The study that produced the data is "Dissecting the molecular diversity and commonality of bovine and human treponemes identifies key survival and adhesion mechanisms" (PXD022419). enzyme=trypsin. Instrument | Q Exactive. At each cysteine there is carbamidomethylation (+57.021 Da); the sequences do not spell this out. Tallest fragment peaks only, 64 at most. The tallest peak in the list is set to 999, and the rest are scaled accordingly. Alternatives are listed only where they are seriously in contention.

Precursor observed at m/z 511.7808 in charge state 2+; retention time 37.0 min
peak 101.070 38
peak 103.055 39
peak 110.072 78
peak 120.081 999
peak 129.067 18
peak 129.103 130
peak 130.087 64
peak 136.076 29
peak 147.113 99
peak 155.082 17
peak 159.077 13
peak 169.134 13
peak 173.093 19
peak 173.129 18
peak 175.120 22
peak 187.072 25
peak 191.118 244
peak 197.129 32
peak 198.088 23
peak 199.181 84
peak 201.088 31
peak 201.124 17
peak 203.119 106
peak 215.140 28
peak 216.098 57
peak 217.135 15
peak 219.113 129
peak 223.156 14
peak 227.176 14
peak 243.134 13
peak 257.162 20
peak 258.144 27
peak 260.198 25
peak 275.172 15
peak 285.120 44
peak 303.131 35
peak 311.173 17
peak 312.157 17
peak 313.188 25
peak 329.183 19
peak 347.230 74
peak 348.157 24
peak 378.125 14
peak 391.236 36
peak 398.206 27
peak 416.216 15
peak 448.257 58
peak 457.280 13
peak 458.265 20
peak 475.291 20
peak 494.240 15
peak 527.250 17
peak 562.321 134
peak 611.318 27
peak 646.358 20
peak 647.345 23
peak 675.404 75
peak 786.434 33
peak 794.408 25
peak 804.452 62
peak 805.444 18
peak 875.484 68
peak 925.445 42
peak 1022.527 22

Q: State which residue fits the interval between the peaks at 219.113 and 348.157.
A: The gap is 129.044, which matches glutamate (E), residue mass 129.043.

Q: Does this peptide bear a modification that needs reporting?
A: No, there is none to report.

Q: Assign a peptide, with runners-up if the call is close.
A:
1) FAEISQSLK (prob. 99%)

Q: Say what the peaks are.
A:
  101.070 imm. Q
  120.081 imm. F
  129.103 y1-H2O
  130.087 y1-NH3
  147.113 y1
  173.093 int. AE-CO
  173.129 int. IS-CO
  191.118 a2
  198.088 int. SQ-H2O
  201.088 int. AE
  201.124 int. IS
  215.140 int. EI-CO
  216.098 int. SQ
  219.113 b2
  243.134 int. EI
  260.198 y2
  285.120 int. SQS-H2O
  303.131 int. SQS
  311.173 int. ISQ-H2O
  329.183 int. ISQ
  347.230 y3
  348.157 b3
  416.216 int. ISQS
  457.280 y4-H2O
  458.265 y4-NH3
  475.291 y4
  562.321 y5
  675.404 y6
  786.434 y7-H2O
  804.452 y7
  875.484 y8
Apparently also in the isolation window: VGEQYGPFK, 2+, precursor 512.76. Ions: y3 391.236, y4 448.257, y5 611.318, y8 925.445